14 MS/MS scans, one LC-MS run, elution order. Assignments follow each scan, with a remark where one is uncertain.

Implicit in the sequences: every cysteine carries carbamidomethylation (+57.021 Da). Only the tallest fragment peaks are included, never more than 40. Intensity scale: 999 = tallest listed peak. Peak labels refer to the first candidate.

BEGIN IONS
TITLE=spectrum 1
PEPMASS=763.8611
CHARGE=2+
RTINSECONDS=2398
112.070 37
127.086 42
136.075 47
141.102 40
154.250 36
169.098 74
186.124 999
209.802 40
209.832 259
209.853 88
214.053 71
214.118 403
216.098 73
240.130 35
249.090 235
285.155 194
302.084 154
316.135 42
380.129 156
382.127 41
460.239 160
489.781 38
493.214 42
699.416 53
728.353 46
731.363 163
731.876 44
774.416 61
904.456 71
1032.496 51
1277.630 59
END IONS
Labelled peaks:
  460.239 y4
  904.456 y8
  249.090 b2 +TM(+15.99)
  380.129 b3 +M
  493.214 b4 +L
Sequence: TM(+15.99)MLQMGQKPSEK selected as M+2
Estimated confidence: 40%
Alternatives: TM(+15.99)MLQ(+0.98)MGQKPSEK selected as M+1 (35%)
The extra dalton could be deamidation or an isotope peak.

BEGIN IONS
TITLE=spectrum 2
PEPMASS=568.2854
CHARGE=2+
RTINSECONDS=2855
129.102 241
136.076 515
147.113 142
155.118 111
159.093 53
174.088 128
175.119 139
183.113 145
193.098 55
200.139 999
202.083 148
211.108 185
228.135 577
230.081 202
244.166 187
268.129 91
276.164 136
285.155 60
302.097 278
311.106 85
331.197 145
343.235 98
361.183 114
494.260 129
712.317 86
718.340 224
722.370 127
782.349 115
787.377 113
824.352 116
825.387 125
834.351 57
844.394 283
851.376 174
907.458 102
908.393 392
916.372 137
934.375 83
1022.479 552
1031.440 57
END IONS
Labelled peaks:
  147.113 y1 +K
  244.166 y2 +P
  331.197 y3 +S
  494.260 y4 +Y
  722.370 y6 +DI
  907.458 y8 +GQ
  1022.479 y9 +N(+0.98)
  129.102 y1-H2O
  211.108 b2-H2O
  268.129 b3-H2O
  136.076 immonium Y
Sequence: IN(+0.98)GQDIYSPK
Estimated confidence: 50%
Alternatives: INGQ(+0.98)DIYSPK (30%); INGQDIYSPK selected as M+1 (5%)
Species: Liquorilactobacillus hordei

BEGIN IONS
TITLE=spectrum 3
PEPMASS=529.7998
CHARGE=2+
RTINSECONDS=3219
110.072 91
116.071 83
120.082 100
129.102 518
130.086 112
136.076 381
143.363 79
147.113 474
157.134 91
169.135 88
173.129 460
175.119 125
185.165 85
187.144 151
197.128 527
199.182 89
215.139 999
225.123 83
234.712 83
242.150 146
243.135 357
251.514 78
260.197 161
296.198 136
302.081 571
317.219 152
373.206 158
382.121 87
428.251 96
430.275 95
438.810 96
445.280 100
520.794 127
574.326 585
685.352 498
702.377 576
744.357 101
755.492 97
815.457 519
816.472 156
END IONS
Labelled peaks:
  147.113 y1 +K
  260.197 y2 +L
  317.219 y3 +G
  445.280 y4 +Q
  574.326 y5 +E
  702.377 y6 +Q
  815.457 y7 +L
  243.135 b2 +EL
  129.102 y1-H2O
  130.086 y1-NH3
  428.251 y4-NH3
  685.352 y6-NH3
  225.123 b2-H2O
  215.139 a2
  520.794 precursor-NH3^2+
  242.150 int(LQ)
Sequence: ELLQEQGLK selected as M+1
Estimated confidence: 99%
Alternatives: n/a
Share of listed intensity explained: 58%; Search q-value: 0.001; Species: Liquorilactobacillus hordei; Order not shown by the fragments: E1-L2

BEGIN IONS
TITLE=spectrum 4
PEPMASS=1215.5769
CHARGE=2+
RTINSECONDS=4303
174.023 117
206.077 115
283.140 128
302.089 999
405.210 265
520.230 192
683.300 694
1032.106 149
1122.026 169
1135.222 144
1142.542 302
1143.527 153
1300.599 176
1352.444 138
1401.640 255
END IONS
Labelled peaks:
  405.210 y4
  520.230 y5 +D
  683.300 y6 +Y
  1142.542 y11
  1300.599 y13 +SA
  1401.640 y14 +T
  1122.026 y22^2+
  283.140 b3 +NAP
Sequence: NAPSLSESQLTSAGSTTIYDSNGK selected as M+2
Estimated confidence: 85%
Alternatives: N(+0.98)APSLSESQLTSAGSTTIYDSNGK selected as M+1 (5%)
The extra dalton could be deamidation or an isotope peak.
Share of listed intensity explained: 55%; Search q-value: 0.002; Species: Liquorilactobacillus hordei; Order not shown by the fragments: N1-A2, S4-L10, S12-A13, G14-I18, S21-K24

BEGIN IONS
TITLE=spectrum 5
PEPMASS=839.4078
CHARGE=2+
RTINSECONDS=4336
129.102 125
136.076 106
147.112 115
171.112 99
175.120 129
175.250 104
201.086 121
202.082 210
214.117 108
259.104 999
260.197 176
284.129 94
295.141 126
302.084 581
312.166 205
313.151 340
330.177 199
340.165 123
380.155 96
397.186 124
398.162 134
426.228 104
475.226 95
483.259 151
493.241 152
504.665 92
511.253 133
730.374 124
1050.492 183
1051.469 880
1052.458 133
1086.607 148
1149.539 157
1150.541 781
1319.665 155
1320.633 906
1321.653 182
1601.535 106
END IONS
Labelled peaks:
  147.112 y1 +K
  260.197 y2 +L
  1051.469 y10
  1150.541 y11 +V
  202.082 b2 +SN
  259.104 b3 +G
  129.102 y1-H2O
  340.165 b4-H2O
  397.186 b5-H2O
  511.253 b6-NH3
  171.112 int(GL)
  214.117 int(VN)
Sequence: SNGVGLVNDN(+0.98)MSASALK
Estimated confidence: 45%
Alternatives: SNGVGLVN(+0.98)DNMSASALK (40%)
The peaks do not settle the modification site.
Species: Liquorilactobacillus hordei

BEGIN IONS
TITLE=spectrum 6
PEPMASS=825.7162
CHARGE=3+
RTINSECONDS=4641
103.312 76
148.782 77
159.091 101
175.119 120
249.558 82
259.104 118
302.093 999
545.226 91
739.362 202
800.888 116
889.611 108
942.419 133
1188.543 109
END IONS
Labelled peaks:
  175.119 y1 +R
  942.419 y8
  1188.543 y10 +FV
  800.888 y15^2+
  259.104 b3 +SGN
Sequence: SGNPSM(+15.99)GVGAGNGAIFVDHTADLDR selected as M+1
Estimated confidence: 55%
Alternatives: n/a

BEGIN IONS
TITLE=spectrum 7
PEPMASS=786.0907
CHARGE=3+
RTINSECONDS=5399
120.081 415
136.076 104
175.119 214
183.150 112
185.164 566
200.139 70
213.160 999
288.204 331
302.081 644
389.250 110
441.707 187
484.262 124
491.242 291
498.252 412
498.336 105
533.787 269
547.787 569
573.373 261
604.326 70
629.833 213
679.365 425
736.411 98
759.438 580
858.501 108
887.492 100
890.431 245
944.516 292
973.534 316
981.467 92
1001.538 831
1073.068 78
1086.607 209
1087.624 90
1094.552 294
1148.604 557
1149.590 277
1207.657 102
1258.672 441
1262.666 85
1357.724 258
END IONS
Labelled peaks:
  175.119 y1 +R
  288.204 y2 +I
  389.250 y3 +T
  573.373 y5 +AL
  759.438 y7 +GE
  887.492 y8 +Q
  944.516 y9 +G
  1001.538 y10 +G
  1148.604 y11 +F
  1073.068 y20^2+
  498.252 b9^2+
  1094.552 b10 +V
  547.787 b10^2+
  1207.657 b11 +L
  604.326 b11^2+
  736.411 y14-NH3^2+
  183.150 a2
  185.164 int(VL-CO)
  213.160 int(VL)
  120.081 immonium F
  136.076 immonium Y
Sequence: LPGYVAHEQVLFGGQGEALTIR selected as M+1
Estimated confidence: 99%
Alternatives: n/a
Share of listed intensity explained: 61%; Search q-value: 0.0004; Species: Liquorilactobacillus hordei; Order not shown by the fragments: L1-P2, G3-Q9, G16-E17, A18-L19

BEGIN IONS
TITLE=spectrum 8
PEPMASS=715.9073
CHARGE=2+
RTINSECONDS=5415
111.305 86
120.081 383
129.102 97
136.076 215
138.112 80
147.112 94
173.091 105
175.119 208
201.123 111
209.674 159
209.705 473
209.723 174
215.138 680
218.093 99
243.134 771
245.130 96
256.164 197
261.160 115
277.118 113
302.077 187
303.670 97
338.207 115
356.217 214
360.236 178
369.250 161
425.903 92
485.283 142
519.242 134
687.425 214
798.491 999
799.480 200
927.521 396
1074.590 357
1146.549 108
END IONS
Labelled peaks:
  175.119 y1 +R
  360.236 y3 +GK
  798.491 y7
  927.521 y8 +E
  1074.590 y9 +F
  243.134 b2 +EI
  356.217 b3 +I
  338.207 b3-H2O
  215.138 a2
  261.160 int(IF)
  277.118 int(FE)
  120.081 immonium F
Sequence: EIIFEPLLDGKR selected as M+1
Estimated confidence: 99%
Alternatives: n/a
Share of listed intensity explained: 58%; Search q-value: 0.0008; Species: Liquorilactobacillus hordei; Order not shown by the fragments: E1-I2, P6-D9, G10-K11

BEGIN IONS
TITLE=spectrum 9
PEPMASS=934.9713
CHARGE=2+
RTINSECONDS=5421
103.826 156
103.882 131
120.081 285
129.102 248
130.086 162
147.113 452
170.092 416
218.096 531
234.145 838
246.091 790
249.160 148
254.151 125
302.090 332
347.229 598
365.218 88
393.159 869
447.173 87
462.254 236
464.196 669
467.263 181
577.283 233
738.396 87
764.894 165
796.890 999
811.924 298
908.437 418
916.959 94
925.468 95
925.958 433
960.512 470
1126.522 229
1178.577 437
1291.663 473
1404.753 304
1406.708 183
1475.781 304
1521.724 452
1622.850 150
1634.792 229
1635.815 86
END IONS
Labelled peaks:
  147.113 y1 +K
  234.145 y2 +S
  347.229 y3 +L
  462.254 y4 +D
  908.437 y8
  1178.577 y10 +NR
  1291.663 y11 +L
  1404.753 y12 +L
  1475.781 y13 +A
  738.396 y13^2+
  1622.850 y14 +F
  811.924 y14^2+
  246.091 b2 +NM
  393.159 b3 +F
  464.196 b4 +A
  577.283 b5 +L
  960.512 b8 +LNR
  1521.724 b13
  1634.792 b14 +L
  129.102 y1-H2O
  130.086 y1-NH3
  447.173 b4-NH3
  218.096 a2
  925.468 precursor-H2O^2+
  925.958 precursor-NH3^2+
  120.081 immonium F
Sequence: NMFALLNRPGYEDLSK selected as M+1
Estimated confidence: 99%
Alternatives: n/a
Share of listed intensity explained: 75%; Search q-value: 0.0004; Species: Liquorilactobacillus hordei; Order not shown by the fragments: N1-M2, N7-R8, P9-E12

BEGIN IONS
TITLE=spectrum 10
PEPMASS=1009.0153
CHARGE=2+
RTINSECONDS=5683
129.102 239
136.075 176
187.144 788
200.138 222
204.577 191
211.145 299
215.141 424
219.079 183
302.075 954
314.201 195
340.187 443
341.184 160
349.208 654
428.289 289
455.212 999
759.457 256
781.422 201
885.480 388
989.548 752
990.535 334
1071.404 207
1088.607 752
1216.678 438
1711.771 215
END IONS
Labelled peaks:
  349.208 y3 +TTK
  759.457 y7
  989.548 y9 +ET
  1088.607 y10 +V
  1216.678 y11 +Q
  885.480 y16^2+
  129.102 y1-H2O
  219.079 a2
  340.187 int(PLE)
  455.212 int(PLED)
Sequence: DMPLEDVQVETPITVTTK selected as M+1
Estimated confidence: 90%
Alternatives: n/a
Share of listed intensity explained: 52%; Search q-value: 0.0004; Species: Liquorilactobacillus hordei; Order not shown by the fragments: D1-M2, P3-V7, E10-T11, P12-V15, T16-K18

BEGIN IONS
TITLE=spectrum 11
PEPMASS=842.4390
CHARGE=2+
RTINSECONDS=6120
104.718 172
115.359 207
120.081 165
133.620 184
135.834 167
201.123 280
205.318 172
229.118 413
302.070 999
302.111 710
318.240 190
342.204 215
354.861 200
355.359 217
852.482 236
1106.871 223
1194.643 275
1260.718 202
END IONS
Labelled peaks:
  852.482 y8
  1194.643 y12
  229.118 b2 +DL
  342.204 b3 +L
  201.123 a2
Sequence: DLLM(+15.99)AGDVGYLTASIK selected as M+1
Estimated confidence: 90%
Alternatives: n/a
Share of listed intensity explained: 27%; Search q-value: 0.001; Order not shown by the fragments: D1-L2, A5-V8, G9-K16

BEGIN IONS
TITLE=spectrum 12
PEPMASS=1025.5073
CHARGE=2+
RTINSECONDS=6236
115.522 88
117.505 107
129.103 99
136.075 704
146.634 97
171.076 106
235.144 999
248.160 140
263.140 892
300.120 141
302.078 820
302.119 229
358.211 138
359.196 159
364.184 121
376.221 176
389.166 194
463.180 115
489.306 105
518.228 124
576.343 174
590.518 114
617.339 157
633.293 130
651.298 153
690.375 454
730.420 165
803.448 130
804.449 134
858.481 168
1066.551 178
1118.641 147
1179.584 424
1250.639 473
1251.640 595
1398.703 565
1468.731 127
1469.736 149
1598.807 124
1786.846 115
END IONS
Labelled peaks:
  248.160 y2 +TK
  376.221 y3 +Q
  489.306 y4 +I
  576.343 y5 +S
  690.375 y6 +N
  803.448 y7 +I
  1179.584 y10 +NDF
  1250.639 y11 +A
  1468.731 y13 +AF
  263.140 b2 +YV
  364.184 b3 +T
  651.298 b6 +SEA
  129.103 y1-H2O
  358.211 y3-H2O
  359.196 y3-NH3
  633.293 b6-H2O
  235.144 a2
  389.166 int(TSEA)
  136.075 immonium Y
  804.449 y7 isotope
  1251.640 y11 isotope
  1469.736 y13 isotope
Sequence: YVTSEAFANDFINSIQTK selected as M+2
Estimated confidence: 95%
Alternatives: n/a
Share of listed intensity explained: 65%; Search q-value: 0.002; Order not shown by the fragments: Y1-V2, S4-E5, N9-F11, T17-K18

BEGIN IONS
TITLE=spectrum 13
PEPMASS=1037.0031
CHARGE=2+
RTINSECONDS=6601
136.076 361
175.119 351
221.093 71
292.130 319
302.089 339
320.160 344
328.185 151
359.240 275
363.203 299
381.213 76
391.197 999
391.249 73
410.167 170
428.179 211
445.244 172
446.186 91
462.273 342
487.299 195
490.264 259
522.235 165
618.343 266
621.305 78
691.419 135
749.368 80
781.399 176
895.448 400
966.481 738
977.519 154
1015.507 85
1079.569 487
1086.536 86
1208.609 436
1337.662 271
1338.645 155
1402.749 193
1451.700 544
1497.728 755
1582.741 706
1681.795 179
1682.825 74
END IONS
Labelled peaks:
  175.119 y1 +R
  359.240 y3 +AI
  487.299 y4 +Q
  618.343 y5 +M
  781.399 y6 +Y
  895.448 y7 +N
  966.481 y8 +A
  1079.569 y9 +L
  1208.609 y10 +E
  1337.662 y11 +E
  1451.700 y12 +N
  1582.741 y13 +M
  1681.795 y14 +V
  320.160 b3 +VGY
  391.197 b4 +A
  490.264 b5 +V
  621.305 b6 +M
  363.203 a4
  462.273 a5
  221.093 int(GY)
  292.130 int(GYA)
  136.076 immonium Y
Sequence: VGYAVMNEELANYMQAIR selected as M+1
Estimated confidence: 99%
Alternatives: n/a
Share of listed intensity explained: 72%; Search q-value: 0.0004; Species: Liquorilactobacillus hordei; Order not shown by the fragments: V1-Y3, A16-I17

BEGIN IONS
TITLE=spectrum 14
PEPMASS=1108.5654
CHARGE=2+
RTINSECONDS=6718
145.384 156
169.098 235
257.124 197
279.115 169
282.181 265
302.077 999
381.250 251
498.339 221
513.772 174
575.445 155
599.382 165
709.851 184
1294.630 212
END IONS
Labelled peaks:
  498.339 y4
  599.382 y5 +T
  1294.630 y11
  279.115 b2 +FM
  282.181 int(PAI)
  381.250 int(PAIV)
Sequence: FMPAIVVYDSSNEYTPLLR selected as M+1
Estimated confidence: 60%
Alternatives: n/a

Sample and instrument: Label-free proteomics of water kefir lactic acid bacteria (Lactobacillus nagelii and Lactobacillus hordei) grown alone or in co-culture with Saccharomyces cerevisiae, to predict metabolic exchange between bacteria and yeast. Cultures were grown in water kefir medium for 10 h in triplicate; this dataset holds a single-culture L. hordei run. The sample: organism: Liquorilactobacillus hordei; strain: TMW 1.1822; material: whole culture cells; treatment: none (single culture); time: 10 hour; medium: water kefir medium. Enzymatic digestion was performed using trypsin. Precursors were fragmented using HCD; instrument: Q Exactive HF.